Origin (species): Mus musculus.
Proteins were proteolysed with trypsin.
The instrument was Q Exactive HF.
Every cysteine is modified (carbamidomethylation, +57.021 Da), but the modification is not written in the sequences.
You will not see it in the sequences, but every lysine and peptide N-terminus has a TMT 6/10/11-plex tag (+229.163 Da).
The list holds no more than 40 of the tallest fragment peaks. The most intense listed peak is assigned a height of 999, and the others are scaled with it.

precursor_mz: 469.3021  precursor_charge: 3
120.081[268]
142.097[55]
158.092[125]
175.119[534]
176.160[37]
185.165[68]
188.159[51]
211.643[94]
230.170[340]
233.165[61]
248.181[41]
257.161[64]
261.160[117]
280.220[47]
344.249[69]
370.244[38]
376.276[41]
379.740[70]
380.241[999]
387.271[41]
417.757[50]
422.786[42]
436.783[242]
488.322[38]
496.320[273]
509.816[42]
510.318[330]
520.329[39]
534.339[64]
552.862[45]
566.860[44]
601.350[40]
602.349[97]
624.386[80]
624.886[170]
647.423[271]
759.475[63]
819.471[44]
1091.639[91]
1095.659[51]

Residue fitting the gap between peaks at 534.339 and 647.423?
The separation is 113.084, consistent with leucine or isoleucine (L/I) at residue mass 113.084.

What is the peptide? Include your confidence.
KGDIFLVR
Assignment confidence: 0.99
Alternatives: none close

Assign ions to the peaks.
mz,ion
175.119,y1
387.271,y3
534.339,y4
647.423,y5
819.471,y7
759.475,b3
380.241,b3++
436.783,b4++
510.318,b5++
566.860,b6++
158.092,y1-NH3
257.161,y2-NH3
370.244,y3-NH3
233.165,internal IF-CO
261.160,internal IF
120.081,F immonium
230.170,cleaved tag

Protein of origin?
Transitional endoplasmic reticulum ATPase (Vcp, Q01853), residues 148 to 155.

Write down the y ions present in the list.
y1, y3, y4, y5 and y7.